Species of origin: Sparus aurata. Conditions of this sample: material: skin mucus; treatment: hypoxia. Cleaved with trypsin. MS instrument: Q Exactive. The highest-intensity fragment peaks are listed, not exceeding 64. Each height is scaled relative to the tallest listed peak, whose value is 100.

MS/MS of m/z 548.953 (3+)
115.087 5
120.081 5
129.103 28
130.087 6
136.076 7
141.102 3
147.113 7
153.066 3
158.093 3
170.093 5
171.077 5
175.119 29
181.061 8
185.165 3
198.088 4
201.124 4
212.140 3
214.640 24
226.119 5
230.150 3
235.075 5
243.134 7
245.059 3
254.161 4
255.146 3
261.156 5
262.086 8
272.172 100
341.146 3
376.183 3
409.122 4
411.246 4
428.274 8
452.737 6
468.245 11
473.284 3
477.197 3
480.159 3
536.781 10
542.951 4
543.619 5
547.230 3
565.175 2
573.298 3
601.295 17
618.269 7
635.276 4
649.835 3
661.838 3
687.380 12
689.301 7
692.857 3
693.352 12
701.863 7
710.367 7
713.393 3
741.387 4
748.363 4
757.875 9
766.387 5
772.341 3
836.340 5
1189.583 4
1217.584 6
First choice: LESSRPAPSYEPRR (probable, 90%)
Theoretical neutral mass: 1643.8380 Da
Explained intensity: 35%
Observed mass: 1643.837 Da
Residues whose order the peaks leave open: S3-R5, P6-A7, P8-E11, P12-R13
Matched peaks: Imm-Y (136.08), y1-NH3 (158.09), y1 (175.12), y3^2+ (214.64), b2 (243.13), y3-NH3 (411.25), y3 (428.27), y7^2+ (452.74), y12^3+ (468.25), internal PSYE (477.20), y9^2+ (536.78), precursor-H2O^3+ (542.95), b5 (573.30), y11-NH3^2+ (649.84), y12-H2O^2+ (692.86), y12-NH3^2+ (693.35), y12^2+ (701.86), a7 (713.39), b7 (741.39), y13-NH3^2+ (757.88), y13^2+ (766.39), a11 (1189.58), b11 (1217.58)